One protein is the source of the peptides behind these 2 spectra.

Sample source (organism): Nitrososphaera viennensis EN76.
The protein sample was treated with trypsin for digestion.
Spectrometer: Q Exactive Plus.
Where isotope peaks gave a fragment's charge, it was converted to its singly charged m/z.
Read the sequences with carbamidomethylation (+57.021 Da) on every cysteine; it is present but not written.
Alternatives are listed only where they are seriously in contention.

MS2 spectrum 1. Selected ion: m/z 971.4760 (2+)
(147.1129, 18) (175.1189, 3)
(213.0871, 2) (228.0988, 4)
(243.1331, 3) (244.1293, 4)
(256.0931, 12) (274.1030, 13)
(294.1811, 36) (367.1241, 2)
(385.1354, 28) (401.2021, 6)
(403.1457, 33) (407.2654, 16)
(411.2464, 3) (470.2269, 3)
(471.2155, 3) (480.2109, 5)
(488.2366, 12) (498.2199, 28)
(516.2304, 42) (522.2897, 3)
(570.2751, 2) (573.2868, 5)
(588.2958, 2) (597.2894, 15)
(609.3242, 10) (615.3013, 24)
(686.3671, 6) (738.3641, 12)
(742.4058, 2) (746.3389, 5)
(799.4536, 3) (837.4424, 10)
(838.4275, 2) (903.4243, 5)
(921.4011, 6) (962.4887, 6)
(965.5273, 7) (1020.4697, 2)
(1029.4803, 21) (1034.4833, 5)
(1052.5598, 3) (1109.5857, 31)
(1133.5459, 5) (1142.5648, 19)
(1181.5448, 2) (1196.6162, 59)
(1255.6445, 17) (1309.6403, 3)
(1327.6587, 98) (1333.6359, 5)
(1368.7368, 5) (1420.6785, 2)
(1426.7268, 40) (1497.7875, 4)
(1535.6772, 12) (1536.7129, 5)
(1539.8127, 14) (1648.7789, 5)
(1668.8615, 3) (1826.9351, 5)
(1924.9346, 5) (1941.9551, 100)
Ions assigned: 147.1129 -> y1, 243.1331 -> EL internal, 256.0931 -> b3-H2O, 274.1030 -> b3, 294.1811 -> y2, 385.1354 -> b4-H2O, 401.2021 -> GTEL internal, 403.1457 -> b4, 407.2654 -> y3, 488.2366 -> a5, 498.2199 -> b5-H2O, 516.2304 -> b5, 522.2897 -> y4, 597.2894 -> b6-H2O, 609.3242 -> y5, 615.3013 -> b6, 738.3641 -> y6, 746.3389 -> b7, 837.4424 -> y7, 965.5273 -> y8, 1052.5598 -> y9, 1109.5857 -> y10, 1196.6162 -> y11, 1309.6403 -> y12-H2O, 1327.6587 -> y12, 1333.6359 -> b13, 1420.6785 -> b14, 1426.7268 -> y13, 1535.6772 -> b15, 1539.8127 -> y14, 1648.7789 -> b16, 1668.8615 -> y15, 1826.9351 -> y17, 1941.9551 -> prec
Interpretation: DGTELVMSGSKVESDIFK [near certain]

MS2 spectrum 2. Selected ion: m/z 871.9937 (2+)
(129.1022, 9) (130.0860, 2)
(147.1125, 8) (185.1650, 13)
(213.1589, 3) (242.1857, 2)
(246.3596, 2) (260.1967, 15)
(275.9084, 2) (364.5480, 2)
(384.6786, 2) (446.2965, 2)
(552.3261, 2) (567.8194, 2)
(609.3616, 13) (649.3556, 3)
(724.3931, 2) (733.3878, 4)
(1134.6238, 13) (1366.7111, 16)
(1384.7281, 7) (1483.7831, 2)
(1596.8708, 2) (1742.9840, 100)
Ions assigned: 129.1022 -> y1-H2O, 130.0860 -> y1-NH3, 147.1125 -> y1, 185.1650 -> a2, 213.1589 -> b2, 242.1857 -> y2-H2O, 260.1967 -> y2, 446.2965 -> y4, 567.8194 -> b10^2+, 609.3616 -> y5, 649.3556 -> b11^2+, 724.3931 -> y6, 733.3878 -> b13-H2O^2+, 1134.6238 -> b10, 1366.7111 -> b12-H2O, 1384.7281 -> b12, 1483.7831 -> b13, 1596.8708 -> b14, 1742.9840 -> prec
Interpretation: LVSEAIRIHDYSVLK [near certain]

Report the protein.
Uncharacterized protein (NVIE_005330, A0A060HDC1).

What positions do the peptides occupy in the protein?
DGTELVMSGSKVESDIFK (161-178), LVSEAIRIHDYSVLK (549-563).

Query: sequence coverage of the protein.
Residues covered: 33; residues in the protein: 565; coverage: 6%.